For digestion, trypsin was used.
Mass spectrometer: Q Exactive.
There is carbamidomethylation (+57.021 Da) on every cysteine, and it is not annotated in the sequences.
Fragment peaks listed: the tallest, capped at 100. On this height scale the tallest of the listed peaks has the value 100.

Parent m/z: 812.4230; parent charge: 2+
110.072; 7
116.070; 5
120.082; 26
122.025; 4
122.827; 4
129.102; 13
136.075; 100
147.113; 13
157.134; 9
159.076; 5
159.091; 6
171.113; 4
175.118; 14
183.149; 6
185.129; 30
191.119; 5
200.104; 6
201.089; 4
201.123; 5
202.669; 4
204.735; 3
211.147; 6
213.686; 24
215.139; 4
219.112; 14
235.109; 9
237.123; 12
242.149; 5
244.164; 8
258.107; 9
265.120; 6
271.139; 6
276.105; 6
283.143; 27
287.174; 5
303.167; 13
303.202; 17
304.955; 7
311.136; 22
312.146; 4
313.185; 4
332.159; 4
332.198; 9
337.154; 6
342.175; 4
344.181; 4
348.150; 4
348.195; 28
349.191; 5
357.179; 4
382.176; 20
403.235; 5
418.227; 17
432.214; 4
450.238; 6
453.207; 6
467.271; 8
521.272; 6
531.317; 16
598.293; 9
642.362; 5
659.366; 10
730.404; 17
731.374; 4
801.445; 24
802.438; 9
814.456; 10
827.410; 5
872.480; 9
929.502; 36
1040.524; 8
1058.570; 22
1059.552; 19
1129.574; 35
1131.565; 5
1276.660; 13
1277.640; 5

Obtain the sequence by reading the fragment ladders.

Precursor neutral mass is 1622.831 Da (m/z 812.4230, charge state 2+).

y ladder (C-terminus first), start = water + proton (19.018):
y1 147.113: +128.095 = K
y? 303.202: +156.089 = a mass that would fit R, or G + V
y? 418.227: +115.025 = D
y? 531.317: +113.090 = L/I
y? 659.366: +128.049 = Q
y? 730.404: +71.038 = A
y? 801.445: +71.041 = A
y? 872.480: +71.035 = A
y? 929.502: +57.022 = G
y? 1129.574: +200.072 = a mass that would fit A + E
y? 1276.660: +147.086 = F
From the final y ion to the whole peptide (MH+): 347.18 = a gap of unknown composition

b ions read from the N-terminal end; the starting point is a proton (1.007):
b2 185.129: +184.122 = a mass that would fit A + L/I
b3 348.195: +163.066 = Y

So far the sequence reads <184.122>YF<200.072>GAAAQLD<156.089>K, with masses in place of the unread parts. L = Leu or Ile.

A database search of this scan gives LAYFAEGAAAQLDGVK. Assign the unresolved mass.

- LA: calculated 184.121, observed 184.122
- AE: calculated 200.080, observed 200.072
- GV: calculated 156.090, observed 156.089
Whole peptide: calculated 1622.830 Da, measured 1622.831.

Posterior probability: 0.99
Ions assigned:
y1+	147.113
y3+	303.202
y4+	418.227
y5+	531.317
y6+	659.366
y7+	730.404
y8+	801.445
y9+	872.480
y10+	929.502
y12+	1129.574
y13+	1276.660
b2+	185.129
b3+	348.195
y1-H2O+	129.102
y11-H2O+	1040.524
y11-NH3++	521.272
a2+	157.134
int. FA-CO	191.119
int. AQ	200.104
int. FA	219.112
int. AY	235.109
int. QL	242.149
int. AEG	258.107
int. AAQ	271.139
int. YF-CO	283.143
int. YF	311.136
int. AQL	313.185
int. AAAQ	342.175
int. QLD	357.179
int. AYF	382.176
imm. F	120.082
imm. Y	136.075